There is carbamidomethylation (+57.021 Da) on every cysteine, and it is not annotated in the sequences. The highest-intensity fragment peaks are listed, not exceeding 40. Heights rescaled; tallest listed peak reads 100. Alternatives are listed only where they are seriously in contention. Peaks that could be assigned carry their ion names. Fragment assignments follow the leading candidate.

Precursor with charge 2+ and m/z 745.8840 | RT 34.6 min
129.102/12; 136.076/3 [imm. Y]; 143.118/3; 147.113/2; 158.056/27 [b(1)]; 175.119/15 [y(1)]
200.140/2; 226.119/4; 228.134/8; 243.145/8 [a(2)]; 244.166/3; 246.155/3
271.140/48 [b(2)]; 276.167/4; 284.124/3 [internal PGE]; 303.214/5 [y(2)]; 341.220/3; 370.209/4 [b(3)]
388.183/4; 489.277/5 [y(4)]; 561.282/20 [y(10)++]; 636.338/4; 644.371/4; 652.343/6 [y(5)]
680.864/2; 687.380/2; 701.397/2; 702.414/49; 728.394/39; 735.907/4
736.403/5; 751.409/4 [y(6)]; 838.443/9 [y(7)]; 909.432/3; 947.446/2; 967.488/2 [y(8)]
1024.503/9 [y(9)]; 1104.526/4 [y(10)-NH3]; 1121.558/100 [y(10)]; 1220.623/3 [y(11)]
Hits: {"[Carbamyl]-NLVPGESVYGEKR": "99%"}
Mods: carbamylation on the N-terminus
Neutral mass: 1489.753 Da

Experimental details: The sample was taken from Homo sapiens. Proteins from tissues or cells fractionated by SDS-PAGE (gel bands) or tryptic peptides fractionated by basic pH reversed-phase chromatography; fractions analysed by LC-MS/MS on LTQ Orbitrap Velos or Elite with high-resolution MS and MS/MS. Enzymatic digestion was performed using trypsin. The experiment used HCD for fragmentation.